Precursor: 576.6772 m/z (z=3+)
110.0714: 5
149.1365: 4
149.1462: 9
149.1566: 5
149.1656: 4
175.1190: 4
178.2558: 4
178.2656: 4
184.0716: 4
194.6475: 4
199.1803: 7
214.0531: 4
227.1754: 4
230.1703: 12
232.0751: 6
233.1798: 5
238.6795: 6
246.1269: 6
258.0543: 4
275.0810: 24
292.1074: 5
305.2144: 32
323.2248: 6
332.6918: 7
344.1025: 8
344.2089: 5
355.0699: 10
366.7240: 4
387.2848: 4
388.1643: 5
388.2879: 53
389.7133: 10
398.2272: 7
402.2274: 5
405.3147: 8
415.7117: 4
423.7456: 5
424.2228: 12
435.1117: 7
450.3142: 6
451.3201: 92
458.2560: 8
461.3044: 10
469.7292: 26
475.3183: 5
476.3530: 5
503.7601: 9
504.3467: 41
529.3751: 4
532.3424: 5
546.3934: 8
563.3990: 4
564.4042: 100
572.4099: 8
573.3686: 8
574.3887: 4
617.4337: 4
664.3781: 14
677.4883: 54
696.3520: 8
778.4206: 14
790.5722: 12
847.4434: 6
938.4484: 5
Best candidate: K(+304.21)AC(+57.02)NC(+57.02)LLLK(+304.21)
Estimated confidence: probable
Calculated monoisotopic mass: 1727.0083 Da
Error: +0.8 ppm
Matched intensity: 61%
Cleavages seen: 7 of 8
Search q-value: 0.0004
Neutral mass: 1727.010 Da
Annotation:
* 451.3201 = y1
* 564.4042 = y2
* 677.4883 = y3
* 790.5722 = y4
* 504.3467 = b2
* 664.3781 = b3
* 332.6918 = b3++
* 778.4206 = b4
* 389.7133 = b4++
* 938.4484 = b5
* 469.7292 = b5++
* 546.3934 = y2-H2O
* 405.3147 = a1
* 476.3530 = a2
* 199.1803 = int. LL-CO
* 227.1754 = int. LL
* 232.0751 = int. AC(+57.02)
* 275.0810 = int. C(+57.02)N
* 388.1643 = int. NC(+57.02)L
* 435.1117 = int. C(+57.02)NC(+57.02)
* 305.2144 = tag ion

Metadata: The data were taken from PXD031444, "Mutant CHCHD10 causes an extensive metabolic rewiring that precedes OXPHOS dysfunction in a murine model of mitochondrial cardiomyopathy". The sample derives from Mus musculus. Recorded for this sample: material: heart. Digest: trypsin. MS instrument: Orbitrap Fusion Lumos | fragmentation: HCD.